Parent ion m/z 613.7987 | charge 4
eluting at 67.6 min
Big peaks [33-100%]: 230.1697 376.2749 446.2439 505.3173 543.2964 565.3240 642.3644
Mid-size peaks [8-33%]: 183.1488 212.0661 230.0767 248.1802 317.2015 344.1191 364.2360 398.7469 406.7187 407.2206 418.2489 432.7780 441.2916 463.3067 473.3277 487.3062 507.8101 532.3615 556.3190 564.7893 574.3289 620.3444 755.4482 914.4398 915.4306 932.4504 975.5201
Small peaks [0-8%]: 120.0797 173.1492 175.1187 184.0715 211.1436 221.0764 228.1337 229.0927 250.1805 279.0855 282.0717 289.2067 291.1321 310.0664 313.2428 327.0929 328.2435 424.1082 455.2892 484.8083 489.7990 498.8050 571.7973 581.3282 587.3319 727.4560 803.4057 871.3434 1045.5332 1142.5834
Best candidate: (tmt)-SEPVINNDNPLES(ph)NDEK(tmt)
Match confidence: high
Next best: -
Modifications: a TMT 6/10/11-plex tag on the N-terminus, phosphorylation on S13 and a TMT 6/10/11-plex tag on K17 | Error: +3.4 ppm | Taxon: Homo sapiens | Neutral mass: 2451.166 Da | Residues the ladder does not order: N6-N14
Assigned peaks: 183.1488 (int. PL-CO); 211.1436 (int. PL); 228.1337 (int. IN); 229.0927 (int. NN); 230.0767 (int. ND); 230.1697 (whole tag); 289.2067 (a1); 317.2015 (b1); 344.1191 (int. NND); 376.2749 (y1); 418.2489 (a2); 446.2439 (b2); 487.3062 (y2-H2O); 505.3173 (y2); 543.2964 (b3); 571.7973 (y8-H3PO4²⁺); 620.3444 (y3); 642.3644 (b4); 727.4560 (a5); 755.4482 (b5); 803.4057 (y5-H3PO4); 932.4504 (y6-H3PO4); 1045.5332 (y7-H3PO4); 1142.5834 (y8-H3PO4)

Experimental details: The sample was taken from Homo sapiens. The sample: strain: HuCCT1; material: biliary tract cancer cells; extract: IMAC phosphopeptide enrichment. Protein digestion was performed with trypsin. MS instrument: Q Exactive.